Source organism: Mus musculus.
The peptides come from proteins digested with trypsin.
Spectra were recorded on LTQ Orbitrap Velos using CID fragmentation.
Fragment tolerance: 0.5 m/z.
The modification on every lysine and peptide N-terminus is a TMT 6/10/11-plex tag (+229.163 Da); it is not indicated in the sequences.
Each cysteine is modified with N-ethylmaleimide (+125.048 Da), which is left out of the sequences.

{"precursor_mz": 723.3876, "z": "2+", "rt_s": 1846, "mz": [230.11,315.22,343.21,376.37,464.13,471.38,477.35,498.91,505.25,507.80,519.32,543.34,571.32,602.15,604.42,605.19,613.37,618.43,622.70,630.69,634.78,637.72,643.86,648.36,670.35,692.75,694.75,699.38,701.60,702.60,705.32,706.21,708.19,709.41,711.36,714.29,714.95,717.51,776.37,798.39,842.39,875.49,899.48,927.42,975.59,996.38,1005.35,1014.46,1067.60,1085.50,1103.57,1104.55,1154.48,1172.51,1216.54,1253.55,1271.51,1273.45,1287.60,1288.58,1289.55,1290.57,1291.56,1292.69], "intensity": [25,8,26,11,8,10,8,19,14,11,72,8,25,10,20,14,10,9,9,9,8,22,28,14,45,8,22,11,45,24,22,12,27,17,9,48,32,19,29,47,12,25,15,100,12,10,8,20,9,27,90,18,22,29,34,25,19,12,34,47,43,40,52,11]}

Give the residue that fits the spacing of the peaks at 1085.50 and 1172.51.
A difference of 87.01 is observed; it matches serine (S), residue mass 87.03.

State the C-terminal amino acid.
Arginine [R].

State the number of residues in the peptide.
The peptide has 10 residues.

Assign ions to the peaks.
519.32 → y5
648.36 → y6 +E
776.37 → y7 +Q
875.49 → y8 +V
1103.57 → y9 +C
343.21 → b1 +L
571.32 → b2 +C
670.35 → b3 +V
798.39 → b4 +Q
927.42 → b5 +E
1014.46 → b6 +S
1085.50 → b7 +A
1172.51 → b8 +S
1271.51 → b9 +V
1067.60 → b7-H2O
1154.48 → b8-H2O
1253.55 → b9-H2O
315.22 → a1
899.48 → a5
714.29 → precursor-H2O++
1104.55 → y9 13C

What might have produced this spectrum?
LCVQESASVR
How sure: firm

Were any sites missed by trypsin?
No missed sites.